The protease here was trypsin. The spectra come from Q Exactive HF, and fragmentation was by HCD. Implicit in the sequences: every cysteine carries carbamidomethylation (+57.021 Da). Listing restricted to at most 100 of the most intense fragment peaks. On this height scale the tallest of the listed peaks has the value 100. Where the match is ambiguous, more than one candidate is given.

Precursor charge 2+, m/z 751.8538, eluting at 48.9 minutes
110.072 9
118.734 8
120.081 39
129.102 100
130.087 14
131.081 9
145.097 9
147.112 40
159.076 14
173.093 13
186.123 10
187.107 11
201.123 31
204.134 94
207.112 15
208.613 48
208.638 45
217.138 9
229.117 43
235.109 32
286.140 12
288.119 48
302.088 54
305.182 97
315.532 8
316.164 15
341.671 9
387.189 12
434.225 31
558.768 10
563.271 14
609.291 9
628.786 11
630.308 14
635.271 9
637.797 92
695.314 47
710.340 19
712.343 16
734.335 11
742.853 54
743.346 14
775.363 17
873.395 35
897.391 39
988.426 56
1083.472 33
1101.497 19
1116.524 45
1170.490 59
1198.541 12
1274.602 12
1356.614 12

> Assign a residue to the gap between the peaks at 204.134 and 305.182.
A gap of 101.048 fits threonine (T), residue mass 101.048.

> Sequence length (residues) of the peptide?
The peptide has 13 residues.

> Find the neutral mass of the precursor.
Neutral mass = 2 × (m/z − 1.00728) = 1501.693 Da.

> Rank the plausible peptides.
LDGTKDYFEETGK (confidence 99%)

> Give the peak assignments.
y1 at 147.112; y2 at 204.134; y3 at 305.182; y4 at 434.225; y5 at 563.271; y6 at 710.340; y7 at 873.395; y8 at 988.426; y9 at 1116.524; y9++ at 558.768; y10++ at 609.291; y11 at 1274.602; y11++ at 637.797; y12++ at 695.314; b2 at 229.117; b3 at 286.140; b4 at 387.189; b6 at 630.308; b10 at 1198.541; b12 at 1356.614; y1-H2O at 129.102; y1-NH3 at 130.087; y2-H2O at 186.123; y2-NH3 at 187.107; y11-H2O++ at 628.786; b7-H2O at 775.363; a2 at 201.123; p-H2O++ at 742.853; p-NH3++ at 743.346; internal GT-CO at 131.081; internal GT at 159.076; internal ETG at 288.119; imm(F) at 120.081

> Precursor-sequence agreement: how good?
The calculated m/z is 751.8541, so the error is -0.4 ppm.